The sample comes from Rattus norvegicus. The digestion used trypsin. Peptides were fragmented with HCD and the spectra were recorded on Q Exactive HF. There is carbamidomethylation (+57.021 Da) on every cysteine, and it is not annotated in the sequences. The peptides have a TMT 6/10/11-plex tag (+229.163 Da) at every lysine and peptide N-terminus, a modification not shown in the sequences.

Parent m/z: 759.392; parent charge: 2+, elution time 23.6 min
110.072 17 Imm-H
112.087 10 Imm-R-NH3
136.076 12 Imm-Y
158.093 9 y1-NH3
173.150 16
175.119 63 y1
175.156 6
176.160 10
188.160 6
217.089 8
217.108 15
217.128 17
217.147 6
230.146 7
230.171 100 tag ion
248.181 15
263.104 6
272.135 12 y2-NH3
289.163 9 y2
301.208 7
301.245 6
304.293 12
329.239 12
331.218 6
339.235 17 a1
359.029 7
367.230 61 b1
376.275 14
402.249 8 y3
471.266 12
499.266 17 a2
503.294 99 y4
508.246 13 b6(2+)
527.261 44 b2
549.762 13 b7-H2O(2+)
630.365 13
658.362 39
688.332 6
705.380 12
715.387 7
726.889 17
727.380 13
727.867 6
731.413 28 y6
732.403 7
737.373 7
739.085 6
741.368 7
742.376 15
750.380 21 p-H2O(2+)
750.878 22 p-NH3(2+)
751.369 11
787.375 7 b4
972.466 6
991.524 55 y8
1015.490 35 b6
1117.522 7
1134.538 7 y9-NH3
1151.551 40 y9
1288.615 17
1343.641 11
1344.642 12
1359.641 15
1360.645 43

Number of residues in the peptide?
A total of 10 residues.

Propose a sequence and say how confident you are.
HCPYLDTINR, probability 99%

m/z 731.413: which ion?
Peak at m/z 731.413, assigned y6: the last 6 residues (LDTINR), charge 1+.

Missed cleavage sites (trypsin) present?
Count: 0.

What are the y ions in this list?
y1, y2, y3, y4, y6, y8 and y9.

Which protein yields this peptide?
Ubiquitin carboxyl-terminal hydrolase 39 (Usp39, A6IAA2), residues 103 to 112.